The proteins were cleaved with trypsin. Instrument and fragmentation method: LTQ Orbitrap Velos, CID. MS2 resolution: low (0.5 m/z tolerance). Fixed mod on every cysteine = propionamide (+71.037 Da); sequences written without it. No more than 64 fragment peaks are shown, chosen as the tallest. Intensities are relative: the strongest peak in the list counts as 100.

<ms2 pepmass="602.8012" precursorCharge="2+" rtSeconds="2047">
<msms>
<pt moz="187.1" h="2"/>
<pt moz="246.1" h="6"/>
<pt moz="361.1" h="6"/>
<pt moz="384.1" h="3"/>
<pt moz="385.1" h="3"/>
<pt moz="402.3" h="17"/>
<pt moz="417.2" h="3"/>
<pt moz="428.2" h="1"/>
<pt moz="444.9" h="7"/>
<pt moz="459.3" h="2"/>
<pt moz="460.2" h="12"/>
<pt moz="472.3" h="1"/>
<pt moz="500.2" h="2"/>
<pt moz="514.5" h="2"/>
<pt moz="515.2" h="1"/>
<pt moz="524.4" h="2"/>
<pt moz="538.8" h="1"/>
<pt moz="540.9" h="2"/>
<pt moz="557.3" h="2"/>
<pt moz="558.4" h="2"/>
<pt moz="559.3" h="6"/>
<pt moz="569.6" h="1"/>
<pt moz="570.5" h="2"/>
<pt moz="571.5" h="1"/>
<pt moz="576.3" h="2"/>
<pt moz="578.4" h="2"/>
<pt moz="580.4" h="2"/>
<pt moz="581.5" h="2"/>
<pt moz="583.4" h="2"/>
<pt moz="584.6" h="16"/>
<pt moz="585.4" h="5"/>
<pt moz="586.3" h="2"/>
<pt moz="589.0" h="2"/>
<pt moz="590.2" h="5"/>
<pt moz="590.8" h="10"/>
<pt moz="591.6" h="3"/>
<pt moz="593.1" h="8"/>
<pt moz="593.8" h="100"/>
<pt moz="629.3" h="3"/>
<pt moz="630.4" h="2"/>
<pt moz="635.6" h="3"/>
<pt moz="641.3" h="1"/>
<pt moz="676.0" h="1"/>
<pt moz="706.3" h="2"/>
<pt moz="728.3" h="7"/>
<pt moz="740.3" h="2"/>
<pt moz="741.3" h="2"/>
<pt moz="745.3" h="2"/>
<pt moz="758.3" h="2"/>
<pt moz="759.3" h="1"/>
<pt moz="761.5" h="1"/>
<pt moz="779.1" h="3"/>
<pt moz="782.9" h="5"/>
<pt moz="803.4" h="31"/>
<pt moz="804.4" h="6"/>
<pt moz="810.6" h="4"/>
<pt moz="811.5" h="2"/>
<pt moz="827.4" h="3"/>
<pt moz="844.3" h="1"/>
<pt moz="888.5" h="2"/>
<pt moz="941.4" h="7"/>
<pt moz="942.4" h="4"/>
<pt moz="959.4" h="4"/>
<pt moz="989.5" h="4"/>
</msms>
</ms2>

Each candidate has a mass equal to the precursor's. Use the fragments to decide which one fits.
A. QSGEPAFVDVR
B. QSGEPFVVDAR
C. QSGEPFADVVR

Answer: B

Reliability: very high, 99%
Assignments: y2 = 246.1 | y3 = 361.1 | y4 = 460.2 | y5 = 559.3 | y7 = 803.4 | y9 = 989.5 | b9 = 959.4 | b4-H2O = 384.1 | b4-NH3 = 385.1 | b6-NH3 = 629.3 | b7-NH3 = 728.3 | b8-NH3 = 827.4 | b9-H2O = 941.4 | b4 or y7++ = 402.3 | precursor-H2O++ = 593.8 | y7 isotope = 804.4